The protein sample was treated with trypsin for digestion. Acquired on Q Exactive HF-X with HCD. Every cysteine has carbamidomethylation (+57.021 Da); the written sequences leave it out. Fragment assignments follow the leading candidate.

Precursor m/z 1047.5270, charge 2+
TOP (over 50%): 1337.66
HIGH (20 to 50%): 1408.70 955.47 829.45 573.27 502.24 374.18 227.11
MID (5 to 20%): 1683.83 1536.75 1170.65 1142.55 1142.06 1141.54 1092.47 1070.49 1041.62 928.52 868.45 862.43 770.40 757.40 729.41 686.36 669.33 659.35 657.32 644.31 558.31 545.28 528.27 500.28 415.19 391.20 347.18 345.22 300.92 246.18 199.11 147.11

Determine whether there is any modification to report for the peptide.
No, none.

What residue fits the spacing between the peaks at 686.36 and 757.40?
Observed difference: 71.04. Matching residue: alanine (A). Residue mass: 71.04.

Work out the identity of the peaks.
[(147.11, "y1"), (199.11, "internal-PE-28"), (227.11, "internal-PE"), (246.18, "y2"), (347.18, "internal-FQA"), (374.18, "internal-PEF"), (502.24, "internal-PEFQ"), (573.27, "internal-PEFQA"), (669.33, "y12^2+"), (686.36, "b6"), (757.40, "b7"), (955.47, "y17^2+"), (1070.49, "y9"), (1141.54, "y10"), (1142.55, "y10 isotope"), (1337.66, "y12"), (1408.70, "y13"), (1536.75, "y14"), (1683.83, "y15")]

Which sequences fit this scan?
LAPEFQAPVASDECYAVVK
Confidence: 0.99

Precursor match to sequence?
The calculated m/z comes out at 1047.5142, for an error of +12.2 ppm.